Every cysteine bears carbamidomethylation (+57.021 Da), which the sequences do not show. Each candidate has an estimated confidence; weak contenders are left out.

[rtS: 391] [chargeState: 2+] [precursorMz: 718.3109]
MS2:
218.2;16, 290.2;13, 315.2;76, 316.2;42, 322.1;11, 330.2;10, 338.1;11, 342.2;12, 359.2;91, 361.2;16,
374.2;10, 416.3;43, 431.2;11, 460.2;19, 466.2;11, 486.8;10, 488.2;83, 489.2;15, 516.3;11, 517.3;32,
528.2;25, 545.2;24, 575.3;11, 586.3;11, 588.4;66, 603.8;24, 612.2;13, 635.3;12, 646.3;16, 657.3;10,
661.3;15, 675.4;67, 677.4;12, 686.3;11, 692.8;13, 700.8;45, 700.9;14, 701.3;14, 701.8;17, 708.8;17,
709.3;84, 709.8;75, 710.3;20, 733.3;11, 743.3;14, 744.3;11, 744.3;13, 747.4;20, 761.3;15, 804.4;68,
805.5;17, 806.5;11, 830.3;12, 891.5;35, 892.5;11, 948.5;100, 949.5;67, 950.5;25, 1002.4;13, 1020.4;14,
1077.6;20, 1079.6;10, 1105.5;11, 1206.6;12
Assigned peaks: {"y2": 218.2, "y3": 315.2, "b3-NH3": 342.2, "b3": 359.2, "y4": 416.3, "a4": 460.2, "b4": 488.2, "b4 isotope": 489.2, "y5": 517.3, "b5-NH3": 528.2, "b5": 545.2, "y6": 588.4, "y12++": 603.8, "y13++": 661.3, "y7": 675.4, "parent-H2O++": 709.3, "a7": 733.3, "b7-H2O": 743.3, "b7": 761.3, "y8": 804.4, "y8 isotope": 805.5, "b8-H2O": 830.3, "y9": 891.5, "y9 isotope": 892.5, "y10": 948.5, "y10 isotope": 949.5, "b10-H2O": 1002.4, "b10": 1020.4, "y11": 1077.6, "y12": 1206.6}
Putative peptide: NDEEGSESATTPAK
How sure: 0.99
Modifications: none
Matched intensity: 66%
Bonds covered: 12 of 13
Source protein: Initiation-specific alpha-1,6-mannosyltransferase (OCH1, P31755)
Organism: Saccharomyces cerevisiae
Observed mass: 1434.607 Da
Stretches of unproven order: A13-K14

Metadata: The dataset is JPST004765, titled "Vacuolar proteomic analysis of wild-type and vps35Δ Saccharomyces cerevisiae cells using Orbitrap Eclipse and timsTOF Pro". The biological source of the sample is Saccharomyces cerevisiae. Vacuoles isolated from stationary-phase yeast cells; label-free LC-MS/MS acquired on Orbitrap Eclipse and timsTOF Pro for cross-validation. Sample conditions: strain: BY4741; material: isolated vacuoles; genotype: vps35 deletion; time: stationary phase. Proteins were digested with trypsin. MS2 resolution: low (0.5 m/z tolerance).